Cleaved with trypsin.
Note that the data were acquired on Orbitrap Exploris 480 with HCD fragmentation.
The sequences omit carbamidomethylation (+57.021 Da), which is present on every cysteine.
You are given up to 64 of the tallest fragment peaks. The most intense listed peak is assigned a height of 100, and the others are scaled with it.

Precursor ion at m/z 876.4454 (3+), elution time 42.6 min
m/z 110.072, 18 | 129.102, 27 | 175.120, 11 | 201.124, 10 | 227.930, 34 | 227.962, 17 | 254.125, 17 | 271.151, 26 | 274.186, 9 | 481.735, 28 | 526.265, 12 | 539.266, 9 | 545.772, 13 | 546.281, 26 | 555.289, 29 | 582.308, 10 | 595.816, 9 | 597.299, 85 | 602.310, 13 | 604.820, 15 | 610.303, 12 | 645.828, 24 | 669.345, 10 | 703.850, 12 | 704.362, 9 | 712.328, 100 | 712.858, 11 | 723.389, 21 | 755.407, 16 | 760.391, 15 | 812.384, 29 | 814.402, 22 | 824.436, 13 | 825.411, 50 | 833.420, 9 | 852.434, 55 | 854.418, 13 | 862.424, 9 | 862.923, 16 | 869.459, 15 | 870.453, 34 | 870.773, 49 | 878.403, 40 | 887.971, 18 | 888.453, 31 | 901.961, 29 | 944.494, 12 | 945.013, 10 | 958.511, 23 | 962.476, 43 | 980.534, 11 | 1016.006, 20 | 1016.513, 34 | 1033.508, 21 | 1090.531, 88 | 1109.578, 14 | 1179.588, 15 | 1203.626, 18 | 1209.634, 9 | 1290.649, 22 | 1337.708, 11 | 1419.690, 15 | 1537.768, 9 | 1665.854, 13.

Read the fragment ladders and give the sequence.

The neutral mass is 2626.314 Da for the 3+ precursor at m/z 876.4454.

y series from the C-terminal end, starting value H2O + H+ (19.018):
y1 175.120: +156.102 = R
y(n) 526.265: +351.145 = a gap, not read here
y(n) 597.299: +71.034 = A
y(n) 712.328: +115.029 = a gap consistent with D
y(n) 825.411: +113.083 = L/I
y(n) 962.476: +137.065 = H
y(n) 1033.508: +71.032 = A
y(n) 1090.531: +57.023 = G
y(n) 1203.626: +113.095 = L/I
y(n) 1290.649: +87.023 = S
y(n) 1419.690: +129.041 = E
End of the y ladder to MH+: 1207.63 = a gap, not read here

b ladder as read from the N-terminus, with a proton (1.007) as the base:
b2 271.151: +270.144 = a gap consistent with N + R
b(n) 539.266: +268.115 = a gap consistent with H + M
b(n) 610.303: +71.037 = A
b(n) 723.389: +113.086 = L/I
b(n) 852.434: +129.045 = E
b(n) 980.534: +128.100 = K
b(n) 1109.578: +129.044 = E
b(n) 1665.854: +556.276 = a gap, not read here

Between the cleavages of b 1109.578 and y 1419.690, by the precursor mass: 99.06 = V

From these steps alone: <gap 270.144><gap 268.115>ALEKEVESLGAHL<gap 115.029>A<gap 351.145>R. Each L may be isoleucine.

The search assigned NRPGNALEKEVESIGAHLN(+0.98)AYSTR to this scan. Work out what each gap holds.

Gap 270.144 -> NR (270.144)
Gap 268.115 -> PGN (268.117)
Gap 115.029 -> N(+0.98) (115.027)
Gap 351.145 -> YST (351.143)
Peptide mass: 2626.310 Da (calculated).

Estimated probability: 0.99
Peak identities: 110.072 imm H; 175.120 y1; 201.124 SI internal; 254.125 b2-NH3; 271.151 b2; 481.735 y8++; 526.265 y4; 539.266 b5; 545.772 y10++; 546.281 b10-H2O++; 555.289 b10++; 582.308 a6; 595.816 b11-H2O++; 597.299 y5; 602.310 y11++; 604.820 b11++; 610.303 b6; 645.828 y12++; 669.345 b12++; 703.850 b13-H2O++; 712.328 y6; 712.858 b13++; 723.389 b7; 760.391 b14-H2O++; 824.436 b16-H2O++; 825.411 y7; 833.420 b16++; 852.434 b8; 870.453 precursor-H2O+++; 870.773 precursor-NH3+++; 888.453 y16++; 901.961 b17++; 958.511 b18++; 962.476 y8; 980.534 b9; 1016.006 b19++; 1016.513 b19++ isotope; 1033.508 y9; 1090.531 y10; 1109.578 b10; 1203.626 y11; 1290.649 y12; 1419.690 y13; 1537.768 b14; 1665.854 b16